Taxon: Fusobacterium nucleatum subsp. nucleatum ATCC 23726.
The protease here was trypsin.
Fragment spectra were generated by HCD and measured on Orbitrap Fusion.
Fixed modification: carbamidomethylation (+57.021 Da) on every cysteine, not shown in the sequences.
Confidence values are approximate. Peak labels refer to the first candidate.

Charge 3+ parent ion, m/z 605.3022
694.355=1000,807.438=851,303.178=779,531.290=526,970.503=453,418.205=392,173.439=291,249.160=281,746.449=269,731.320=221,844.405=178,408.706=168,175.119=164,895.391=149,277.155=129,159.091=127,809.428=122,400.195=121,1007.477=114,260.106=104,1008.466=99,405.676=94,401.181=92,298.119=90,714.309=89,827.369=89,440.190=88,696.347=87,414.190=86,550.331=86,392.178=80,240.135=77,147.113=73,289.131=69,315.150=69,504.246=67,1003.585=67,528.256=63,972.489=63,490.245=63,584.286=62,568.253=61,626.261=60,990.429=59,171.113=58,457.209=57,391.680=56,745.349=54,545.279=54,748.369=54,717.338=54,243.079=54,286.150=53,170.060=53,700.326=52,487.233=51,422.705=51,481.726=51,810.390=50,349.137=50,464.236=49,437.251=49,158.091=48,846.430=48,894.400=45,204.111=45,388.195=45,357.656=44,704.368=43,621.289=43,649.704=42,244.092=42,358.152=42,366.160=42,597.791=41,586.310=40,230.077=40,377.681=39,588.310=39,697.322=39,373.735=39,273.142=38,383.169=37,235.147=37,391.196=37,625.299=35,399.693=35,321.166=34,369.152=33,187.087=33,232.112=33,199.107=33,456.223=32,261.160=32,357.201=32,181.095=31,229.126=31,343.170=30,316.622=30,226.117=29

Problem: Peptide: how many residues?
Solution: The peptide has 15 residues.

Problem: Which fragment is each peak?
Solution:
| m/z | ion |
|---|---|
| 175.119 | y1 +R |
| 303.178 | y3 +GA |
| 418.205 | y4 +D |
| 531.290 | y5 +L |
| 694.355 | y6 +Y |
| 807.438 | y7 +L |
| 970.503 | y8 +Y |
| 260.106 | b2 +VC |
| 388.195 | b3 +K |
| 731.320 | b6 +DNN |
| 366.160 | b6²⁺ |
| 844.405 | b7 +L |
| 422.705 | b7²⁺ |
| 1007.477 | b8 +Y |
| 158.091 | y1-NH3 |
| 229.126 | y2-NH3 |
| 286.150 | y3-NH3 |
| 400.195 | y4-H2O |
| 401.181 | y4-NH3 |
| 827.369 | b7-NH3 |
| 414.190 | b7-NH3²⁺ |
| 990.429 | b8-NH3 |
| 232.112 | a2 |
| 230.077 | DN internal |
| 244.092 | DGA internal |
| 249.160 | LY-CO internal |
| 277.155 | LY internal |
| 289.131 | CK internal |
| 391.196 | NLY internal |

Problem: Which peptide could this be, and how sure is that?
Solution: VCKDNNLYLYLDGAR (confidence 99%)

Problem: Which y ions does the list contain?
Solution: y1, y3, y4, y5, y6, y7 and y8.

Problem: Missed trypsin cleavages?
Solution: The sequence shows 1: after K3.

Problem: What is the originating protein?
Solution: Beta-eliminating lyase (ltaE, D5RDS2), residues 158 to 172.

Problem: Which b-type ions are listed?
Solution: b2, b3, b6, b7 and b8.